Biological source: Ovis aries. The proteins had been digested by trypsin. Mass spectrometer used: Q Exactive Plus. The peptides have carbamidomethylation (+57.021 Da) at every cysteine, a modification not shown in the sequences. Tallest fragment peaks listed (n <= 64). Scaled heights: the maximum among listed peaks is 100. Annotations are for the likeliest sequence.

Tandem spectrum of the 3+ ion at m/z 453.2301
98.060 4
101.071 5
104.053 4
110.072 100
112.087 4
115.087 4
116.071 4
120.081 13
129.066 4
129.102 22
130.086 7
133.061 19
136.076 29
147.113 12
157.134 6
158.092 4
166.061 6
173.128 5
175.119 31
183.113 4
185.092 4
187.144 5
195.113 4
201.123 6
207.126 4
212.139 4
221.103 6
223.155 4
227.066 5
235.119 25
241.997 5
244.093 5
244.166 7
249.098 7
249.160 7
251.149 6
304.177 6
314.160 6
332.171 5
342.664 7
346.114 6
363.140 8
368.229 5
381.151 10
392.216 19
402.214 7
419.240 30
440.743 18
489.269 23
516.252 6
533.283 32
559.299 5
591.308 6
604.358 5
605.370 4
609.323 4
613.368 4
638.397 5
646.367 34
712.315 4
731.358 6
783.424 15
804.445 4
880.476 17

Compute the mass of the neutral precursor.
Neutral mass: 1356.668 Da; formula: (m/z − 1.00728) × 3.

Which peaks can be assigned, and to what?
imm. H (110.072) | y5 (646.367) | y4 (533.283) | y1 (175.119) | y3 (419.240) | int HP (235.119) | y8^2 (489.269) | y6^2 (392.216) | y7^2 (440.743) | y7 (880.476) | y6 (783.424) | imm. F (120.081) | b3 (381.151) | b3-H2O (363.140) | y3-NH3 (402.214) | y4-NH3 (516.252) | y2-H2O (304.177) | int HL (251.149) | int PPHLN (559.299) | int HPP (332.171) | b2-NH3 (227.066) | b2 (244.093) | imm. Q (101.071) | int HP-CO (207.126) | y1-NH3 (158.092) | imm. R-NH3 (112.087) | int HL-CO (223.155) | b6 (712.315) | int PP (195.113)

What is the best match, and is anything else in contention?
DQHPPHLNPFR
Confidence: confident

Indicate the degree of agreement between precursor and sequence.
The calculated value is m/z 453.2302, and the resulting error is -0.2 ppm.

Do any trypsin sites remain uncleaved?
No.